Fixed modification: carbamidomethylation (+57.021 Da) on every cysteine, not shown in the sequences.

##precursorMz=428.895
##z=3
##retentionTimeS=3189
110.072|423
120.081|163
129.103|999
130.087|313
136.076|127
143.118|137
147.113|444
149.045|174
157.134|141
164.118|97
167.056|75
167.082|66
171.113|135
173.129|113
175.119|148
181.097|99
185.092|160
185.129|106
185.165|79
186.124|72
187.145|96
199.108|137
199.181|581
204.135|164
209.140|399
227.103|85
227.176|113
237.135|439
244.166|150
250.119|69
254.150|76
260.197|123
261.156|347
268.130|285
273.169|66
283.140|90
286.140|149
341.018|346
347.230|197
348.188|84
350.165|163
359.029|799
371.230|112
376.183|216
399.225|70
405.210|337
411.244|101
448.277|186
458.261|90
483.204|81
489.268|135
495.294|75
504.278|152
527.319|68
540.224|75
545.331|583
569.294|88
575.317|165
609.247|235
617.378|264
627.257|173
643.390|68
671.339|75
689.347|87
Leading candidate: HVMDGSLPTSLK, probability 0.99
Bonds covered: 9 of 11 | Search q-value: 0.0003 | Source protein: E3 ubiquitin-protein ligase HUWE1 (Huwe1, Q7TMY8) | Observed mass: 1283.663 Da | Stretches of unproven order: H1-V2, M3-D4
Matched peaks: 147.113 (y1) | 260.197 (y2) | 347.230 (y3) | 448.277 (y4) | 545.331 (y5) | 273.169 (y5^2) | 237.135 (b2) | 483.204 (b4) | 540.224 (b5) | 627.257 (b6) | 129.103 (y1-18) | 130.087 (y1-17) | 527.319 (y5-18) | 350.165 (b3-18) | 609.247 (b6-18) | 209.140 (a2) | 268.130 (PTS-18 internal) | 286.140 (PTS internal) | 399.225 (SLPT internal) | 110.072 (H immonium)

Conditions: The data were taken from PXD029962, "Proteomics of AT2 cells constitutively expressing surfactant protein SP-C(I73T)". The analysed material came from Mus musculus. The sample: strain: C57BL/6J; material: isolated lung alveolar type 2 cells; genotype: Sftpc I73T knock-in with Emc3 deletion in AT2 cells (I73T/CreERT;Emc3 flox/flox). The proteins underwent trypsin digestion. MS/MS on Q Exactive HF, fragmentation by HCD.